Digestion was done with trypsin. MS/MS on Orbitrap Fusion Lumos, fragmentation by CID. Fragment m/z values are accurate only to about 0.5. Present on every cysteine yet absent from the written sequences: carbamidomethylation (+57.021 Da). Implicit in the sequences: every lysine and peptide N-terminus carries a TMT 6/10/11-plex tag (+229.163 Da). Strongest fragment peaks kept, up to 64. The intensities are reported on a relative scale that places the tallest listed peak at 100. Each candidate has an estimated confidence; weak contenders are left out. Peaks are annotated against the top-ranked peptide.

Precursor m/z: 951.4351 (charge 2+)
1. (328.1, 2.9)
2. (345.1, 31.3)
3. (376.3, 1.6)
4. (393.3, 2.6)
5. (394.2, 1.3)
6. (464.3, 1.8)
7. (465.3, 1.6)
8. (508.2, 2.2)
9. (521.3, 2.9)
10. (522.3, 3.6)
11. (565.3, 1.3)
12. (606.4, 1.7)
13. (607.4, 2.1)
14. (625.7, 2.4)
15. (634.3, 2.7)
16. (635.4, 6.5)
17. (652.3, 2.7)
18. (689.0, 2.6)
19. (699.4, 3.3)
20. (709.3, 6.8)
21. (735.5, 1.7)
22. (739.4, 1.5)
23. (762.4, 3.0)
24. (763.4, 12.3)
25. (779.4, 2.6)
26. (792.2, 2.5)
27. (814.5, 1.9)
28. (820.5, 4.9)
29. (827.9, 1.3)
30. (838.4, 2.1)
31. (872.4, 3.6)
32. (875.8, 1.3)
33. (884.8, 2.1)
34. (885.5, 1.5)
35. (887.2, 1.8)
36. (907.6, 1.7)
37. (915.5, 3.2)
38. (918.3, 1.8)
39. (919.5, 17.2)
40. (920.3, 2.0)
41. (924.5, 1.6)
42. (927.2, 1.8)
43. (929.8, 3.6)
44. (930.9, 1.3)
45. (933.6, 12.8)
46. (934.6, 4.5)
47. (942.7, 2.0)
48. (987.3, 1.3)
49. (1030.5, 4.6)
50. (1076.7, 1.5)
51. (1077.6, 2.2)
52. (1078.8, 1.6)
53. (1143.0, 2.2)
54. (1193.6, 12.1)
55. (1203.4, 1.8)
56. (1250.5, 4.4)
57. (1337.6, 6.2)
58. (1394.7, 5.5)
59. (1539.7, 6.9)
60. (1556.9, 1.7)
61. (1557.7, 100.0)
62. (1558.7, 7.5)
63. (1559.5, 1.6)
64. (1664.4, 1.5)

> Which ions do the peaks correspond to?
328.1 y3-NH3
345.1 y3
508.2 y4
634.3 y6-H2O
652.3 y6
699.4 b4
709.3 y7
814.5 b5
872.4 y8
915.5 b6
1030.5 b7
1193.6 b8
1250.5 b9
1337.6 b10
1394.7 b11
1539.7 b12-H2O
1557.7 b12
1558.7 b12+i

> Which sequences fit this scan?
LQDLDTDYGSGYPND 99%

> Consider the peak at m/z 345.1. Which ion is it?
The peak at m/z 345.1 is the ion y3, which here means the last 3 residues (PND), charge 1+.

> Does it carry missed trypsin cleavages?
The peptide contains none.

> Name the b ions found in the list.
b4, b5, b6, b7, b8, b9, b10, b11 and b12.